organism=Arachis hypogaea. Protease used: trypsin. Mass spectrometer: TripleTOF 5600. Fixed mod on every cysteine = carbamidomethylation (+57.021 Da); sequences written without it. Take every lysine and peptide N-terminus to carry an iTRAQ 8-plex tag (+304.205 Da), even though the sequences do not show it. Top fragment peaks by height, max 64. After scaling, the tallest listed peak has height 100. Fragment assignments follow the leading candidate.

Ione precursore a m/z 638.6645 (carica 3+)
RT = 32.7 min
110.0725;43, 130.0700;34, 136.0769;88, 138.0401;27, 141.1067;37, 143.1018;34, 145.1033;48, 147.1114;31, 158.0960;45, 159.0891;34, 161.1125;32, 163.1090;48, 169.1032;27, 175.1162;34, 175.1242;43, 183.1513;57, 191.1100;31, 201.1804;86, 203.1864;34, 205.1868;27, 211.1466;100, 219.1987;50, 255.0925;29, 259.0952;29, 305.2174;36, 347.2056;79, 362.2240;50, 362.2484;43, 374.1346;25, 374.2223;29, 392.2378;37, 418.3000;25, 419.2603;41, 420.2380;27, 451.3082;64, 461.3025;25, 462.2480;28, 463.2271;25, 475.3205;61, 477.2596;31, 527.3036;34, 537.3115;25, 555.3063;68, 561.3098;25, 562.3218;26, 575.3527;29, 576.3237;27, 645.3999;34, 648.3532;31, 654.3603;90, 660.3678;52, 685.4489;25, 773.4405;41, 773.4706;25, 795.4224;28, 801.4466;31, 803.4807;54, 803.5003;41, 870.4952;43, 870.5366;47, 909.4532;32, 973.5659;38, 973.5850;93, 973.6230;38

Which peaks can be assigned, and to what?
{"y1": 175.1162, "y3": 347.2056, "y5": 561.3098, "y6": 660.3678, "y7": 773.4405, "y8": 870.4952, "b1": 392.2378, "b2": 555.3063, "b4": 801.4466, "a2": 527.3036, "Imm-Y": 136.0769}

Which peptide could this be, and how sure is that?
SYVFNEPLVVDATR - firm, 99%

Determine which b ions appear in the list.
b1, b2 and b4.

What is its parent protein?
MHD domain-containing protein (Ahy_A07g036554, A0A445CGF4), residues 134 to 147; number of other genes with the same peptide: 1.

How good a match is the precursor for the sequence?
Since the calculated m/z is 638.6807, the error works out to -25.3 ppm.